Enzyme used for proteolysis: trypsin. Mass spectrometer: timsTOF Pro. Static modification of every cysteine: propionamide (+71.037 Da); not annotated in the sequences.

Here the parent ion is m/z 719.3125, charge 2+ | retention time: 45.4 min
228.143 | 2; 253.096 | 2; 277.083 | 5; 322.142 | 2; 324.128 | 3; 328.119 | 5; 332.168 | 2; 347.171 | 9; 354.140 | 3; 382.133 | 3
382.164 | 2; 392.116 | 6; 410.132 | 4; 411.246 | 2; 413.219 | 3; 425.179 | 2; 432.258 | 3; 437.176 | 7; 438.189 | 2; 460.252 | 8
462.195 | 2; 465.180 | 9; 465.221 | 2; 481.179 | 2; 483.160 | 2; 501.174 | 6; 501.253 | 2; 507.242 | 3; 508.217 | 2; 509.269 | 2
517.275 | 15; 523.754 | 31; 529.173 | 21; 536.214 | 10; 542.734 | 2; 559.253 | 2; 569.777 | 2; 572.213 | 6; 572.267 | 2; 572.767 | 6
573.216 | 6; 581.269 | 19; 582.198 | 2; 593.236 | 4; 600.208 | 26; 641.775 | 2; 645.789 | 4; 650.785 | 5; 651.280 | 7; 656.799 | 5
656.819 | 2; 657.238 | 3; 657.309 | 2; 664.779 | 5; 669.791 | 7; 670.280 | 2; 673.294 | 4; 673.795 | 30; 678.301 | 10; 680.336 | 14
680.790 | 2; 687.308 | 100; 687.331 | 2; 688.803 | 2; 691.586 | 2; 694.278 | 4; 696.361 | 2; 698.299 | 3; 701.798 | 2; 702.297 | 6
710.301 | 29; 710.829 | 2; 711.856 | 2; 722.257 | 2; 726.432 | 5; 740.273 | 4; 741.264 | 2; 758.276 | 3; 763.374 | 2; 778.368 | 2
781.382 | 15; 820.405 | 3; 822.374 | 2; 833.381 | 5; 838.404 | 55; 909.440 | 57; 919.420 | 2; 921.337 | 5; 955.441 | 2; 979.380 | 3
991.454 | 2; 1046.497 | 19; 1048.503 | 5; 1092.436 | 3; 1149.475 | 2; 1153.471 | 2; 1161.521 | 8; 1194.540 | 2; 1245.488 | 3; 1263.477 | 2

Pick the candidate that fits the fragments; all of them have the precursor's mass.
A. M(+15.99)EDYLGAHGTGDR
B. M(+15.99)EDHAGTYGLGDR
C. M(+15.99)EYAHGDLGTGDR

Option B: M(+15.99)EDHAGTYGLGDR. Series b and y, matched ions: 9 for A, 20 for B and 6 for C.

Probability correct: 99%
Identified fragments:
  347.171 y3+
  460.252 y4+
  517.275 y5+
  680.336 y6+
  781.382 y7+
  838.404 y8+
  909.440 y9+
  1046.497 y10+
  523.754 y10++
  1161.521 y11+
  581.269 y11++
  645.789 y12++
  277.083 b2+
  392.116 b3+
  529.173 b4+
  600.208 b5+
  657.238 b6+
  758.276 b7+
  921.337 b8+
  1263.477 b12+
  763.374 y7-H2O+
  820.405 y8-H2O+
  572.267 y11-H2O++
  582.198 b5-H2O+
  694.278 b7-CH4SO+
  740.273 b7-H2O+
  1245.488 b12-H2O+
  501.174 a4+
  572.213 a5+
  687.308 precursor-CH4SO++
  710.301 precursor-H2O++
  322.142 internal-GTY
  324.128 internal-DHA
  382.133 internal-EDH